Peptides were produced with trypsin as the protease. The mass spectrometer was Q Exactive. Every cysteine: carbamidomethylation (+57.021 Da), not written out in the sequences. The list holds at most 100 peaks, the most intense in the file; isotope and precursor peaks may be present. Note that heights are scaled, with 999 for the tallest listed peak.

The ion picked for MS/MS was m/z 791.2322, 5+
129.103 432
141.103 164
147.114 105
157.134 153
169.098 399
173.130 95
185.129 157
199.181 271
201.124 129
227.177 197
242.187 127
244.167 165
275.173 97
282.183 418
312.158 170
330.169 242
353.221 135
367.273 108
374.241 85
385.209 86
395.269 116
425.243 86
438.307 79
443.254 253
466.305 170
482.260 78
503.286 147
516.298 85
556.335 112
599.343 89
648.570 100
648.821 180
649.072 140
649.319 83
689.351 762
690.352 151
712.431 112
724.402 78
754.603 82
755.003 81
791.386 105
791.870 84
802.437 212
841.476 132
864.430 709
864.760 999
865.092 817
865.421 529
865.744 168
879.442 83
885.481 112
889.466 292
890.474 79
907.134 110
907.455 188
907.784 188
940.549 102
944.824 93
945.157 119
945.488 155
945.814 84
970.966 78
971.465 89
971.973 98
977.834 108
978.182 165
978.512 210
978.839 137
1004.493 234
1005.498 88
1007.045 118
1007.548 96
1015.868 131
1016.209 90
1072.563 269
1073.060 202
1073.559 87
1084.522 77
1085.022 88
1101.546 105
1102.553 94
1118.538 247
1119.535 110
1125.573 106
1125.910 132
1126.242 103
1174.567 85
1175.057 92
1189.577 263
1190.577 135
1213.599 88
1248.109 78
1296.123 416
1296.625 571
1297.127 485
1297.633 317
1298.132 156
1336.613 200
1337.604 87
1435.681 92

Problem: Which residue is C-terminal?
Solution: The residue is lysine (K).

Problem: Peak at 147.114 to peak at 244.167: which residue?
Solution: For a gap of 97.053, the match is proline (P), with residue mass 97.053.

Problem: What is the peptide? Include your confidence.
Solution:
1) IAPALIAGNSLVLKPPTQGAVSCLHMVHCFHLAGFPK - 0.90

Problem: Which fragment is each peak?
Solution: y23^3 M+1 = 864.760, y23^3 M+2 = 865.092, y23^3 = 864.430, y23^2 M+1 = 1296.625, y23^3 M+3 = 865.421, y23^2 M+2 = 1297.127, y1-18 = 129.103, b3 = 282.183, y23^2 = 1296.123, y23^2 M+3 = 1297.633, b5 = 466.305, y2 = 244.167, b2 = 185.129, y25^3 M+2 = 945.488, a2 = 157.134, b4 = 353.221, y25^3 M+1 = 945.157, int(PALI) = 395.269, y24^3 = 907.134, y26^3 = 977.834, y1 = 147.114, y16^2 M+2 = 971.973, y25^3 = 944.824, y16^2 M+1 = 971.465, y19^2 M+1 = 1085.022, y10 = 1213.599, y25^3 M+3 = 945.814, a5 = 438.307, y16^2 = 970.966, y19^2 = 1084.522

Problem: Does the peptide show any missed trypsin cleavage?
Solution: No missed cleavages.

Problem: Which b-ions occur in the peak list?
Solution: b2, b3, b4 and b5.